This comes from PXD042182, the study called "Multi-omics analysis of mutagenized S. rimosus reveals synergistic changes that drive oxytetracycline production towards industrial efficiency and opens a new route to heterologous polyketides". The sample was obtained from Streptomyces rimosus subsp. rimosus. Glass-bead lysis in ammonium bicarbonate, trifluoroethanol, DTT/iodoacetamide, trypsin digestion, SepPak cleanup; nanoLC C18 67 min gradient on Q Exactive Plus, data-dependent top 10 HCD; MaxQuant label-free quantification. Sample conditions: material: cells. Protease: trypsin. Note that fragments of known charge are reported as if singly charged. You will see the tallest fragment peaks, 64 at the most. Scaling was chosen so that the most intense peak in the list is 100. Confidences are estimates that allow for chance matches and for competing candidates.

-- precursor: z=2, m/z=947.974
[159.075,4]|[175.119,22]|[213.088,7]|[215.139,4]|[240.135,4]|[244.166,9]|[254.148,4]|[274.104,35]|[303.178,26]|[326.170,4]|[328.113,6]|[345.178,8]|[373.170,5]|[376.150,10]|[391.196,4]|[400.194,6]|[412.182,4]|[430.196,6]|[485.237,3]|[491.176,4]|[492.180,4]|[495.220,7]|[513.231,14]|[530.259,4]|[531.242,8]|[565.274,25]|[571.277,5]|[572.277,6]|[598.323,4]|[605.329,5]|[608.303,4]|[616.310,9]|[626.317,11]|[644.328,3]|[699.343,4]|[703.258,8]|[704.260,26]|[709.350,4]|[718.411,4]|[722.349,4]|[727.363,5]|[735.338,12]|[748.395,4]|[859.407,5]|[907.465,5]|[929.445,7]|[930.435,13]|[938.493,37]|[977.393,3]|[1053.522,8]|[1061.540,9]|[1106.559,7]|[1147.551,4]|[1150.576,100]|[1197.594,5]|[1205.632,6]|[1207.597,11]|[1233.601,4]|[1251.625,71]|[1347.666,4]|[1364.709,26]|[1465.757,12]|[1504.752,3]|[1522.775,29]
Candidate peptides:
  TGDVGTITPDGYLTLTDR, 99%
PTMs: none; Formula: C81H131N21O31; Theoretical neutral mass: 1893.9320 Da; Bonds covered: 13 of 17; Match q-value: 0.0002; Protein match: Long-chain-fatty-acid--CoA ligase (SRIMR7_18800, A0ABY3Z6Y0); Protein positions: 421-438; Neutral mass: 1893.933 Da; Residues the ladder does not order: T1-G2, G11-Y12, T14-L15, T16-D17
Fragment assignments:
ion	m/z
b2	159.075
y1	175.119
internal PD	213.088
internal TI	215.139
b3	274.104
a4	345.178
b4	373.170
y3	391.196
b5-H2O	412.182
b5	430.196
b6-H2O	513.231
b6	531.242
y5	605.329
y11²⁺	626.317
b7	644.328
y6	718.411
b8-H2O	727.363
y8	938.493
y9	1053.522
y10	1150.576
y11-H2O	1233.601
y11	1251.625
y12-NH3	1347.666
y12	1364.709
y13	1465.757
b15	1504.752
y14	1522.775